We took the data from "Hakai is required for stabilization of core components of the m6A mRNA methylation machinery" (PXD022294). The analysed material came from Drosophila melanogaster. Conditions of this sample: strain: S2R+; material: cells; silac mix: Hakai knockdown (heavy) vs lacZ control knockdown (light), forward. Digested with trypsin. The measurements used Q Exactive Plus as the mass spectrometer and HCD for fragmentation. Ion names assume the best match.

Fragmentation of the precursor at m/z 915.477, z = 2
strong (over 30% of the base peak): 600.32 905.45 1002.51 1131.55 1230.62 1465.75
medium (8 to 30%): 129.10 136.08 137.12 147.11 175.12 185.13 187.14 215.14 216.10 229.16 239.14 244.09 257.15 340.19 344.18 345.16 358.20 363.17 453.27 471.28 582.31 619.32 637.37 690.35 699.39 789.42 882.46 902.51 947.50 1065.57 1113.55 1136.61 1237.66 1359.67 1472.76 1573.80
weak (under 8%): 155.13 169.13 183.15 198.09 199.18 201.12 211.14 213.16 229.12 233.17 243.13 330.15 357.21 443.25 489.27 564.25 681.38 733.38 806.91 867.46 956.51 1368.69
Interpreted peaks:
y1	147.11
y4	489.27
y8	905.45
y9	1002.51
y10	1131.55
y11	1230.62
y12	1359.67
y13	1472.76
y14	1573.80
b2	257.15
b3	358.20
b4	471.28
b5	600.32
b6	699.39
y1-H2O	129.10
y10-H2O	1113.55
b2-H2O	239.14
b3-H2O	340.19
b4-H2O	453.27
b5-H2O	582.31
b6-H2O	681.38
a2	229.16
internal IT-CO	187.14
internal EV-CO	201.12
internal IT	215.14
internal EN-CO	216.10
internal EV	229.12
internal LE	243.13
internal EN	244.09
internal TLE	344.18
internal TLEV	443.25
Putative IDs: {"(ac)-TITLEVEPSDTIENVK": "leaning, 65%", "anything else": "doubtful, 35%"}